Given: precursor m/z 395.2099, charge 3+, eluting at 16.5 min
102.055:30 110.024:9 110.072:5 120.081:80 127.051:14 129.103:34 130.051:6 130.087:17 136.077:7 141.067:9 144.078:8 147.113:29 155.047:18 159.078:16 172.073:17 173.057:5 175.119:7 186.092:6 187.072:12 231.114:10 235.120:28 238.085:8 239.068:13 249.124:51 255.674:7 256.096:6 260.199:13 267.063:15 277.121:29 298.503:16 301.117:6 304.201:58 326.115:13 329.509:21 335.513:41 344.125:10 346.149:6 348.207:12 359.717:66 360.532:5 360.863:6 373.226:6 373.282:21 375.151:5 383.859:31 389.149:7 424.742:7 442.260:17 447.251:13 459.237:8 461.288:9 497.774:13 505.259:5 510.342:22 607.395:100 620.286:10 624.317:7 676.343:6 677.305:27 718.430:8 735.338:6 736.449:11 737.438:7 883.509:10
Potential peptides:
1) NGEFEPHIIK, 0.99
Modifications: none; Molecular formula: C54H82N14O16; Calculated mass: 1182.6033 Da; Matched intensity: 66%; Cleavages seen: 8 of 9
Peaks accounted for:
102.055  immonium E
110.072  immonium H
120.081  immonium F
129.103  y1-H2O
130.087  y1-NH3
144.078  a2
147.113  y1
155.047  b2-NH3
159.078  internal GE-CO
172.073  b2
187.072  internal GE
235.120  internal PH
249.124  internal EF-CO
255.674  y4²⁺
260.199  y2
277.121  internal EF
301.117  b3
304.201  y5²⁺
348.207  internal PHI
359.717  y6-H2O²⁺
373.282  y3
442.260  y7²⁺
461.288  internal PHII
497.774  y8-H2O²⁺
510.342  y4
607.395  y5
718.430  y6-H2O
736.449  y6
883.509  y7

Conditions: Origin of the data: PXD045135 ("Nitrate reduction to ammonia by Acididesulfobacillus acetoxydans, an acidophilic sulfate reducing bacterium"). The analysed material came from Acididesulfobacillus acetoxydans. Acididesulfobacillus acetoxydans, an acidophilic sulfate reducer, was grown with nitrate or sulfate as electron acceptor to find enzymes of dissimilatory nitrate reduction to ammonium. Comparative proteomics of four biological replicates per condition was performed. The sample: strain: DSM 29876; material: cells; medium: anoxic basal medium with glycerol and yeast extract; time: mid-exponential phase; treatment: sulfate as electron acceptor (20 mM sulfate). The sample was digested using trypsin. Instrument used: Orbitrap Exploris 480. Fragmentation used: HCD.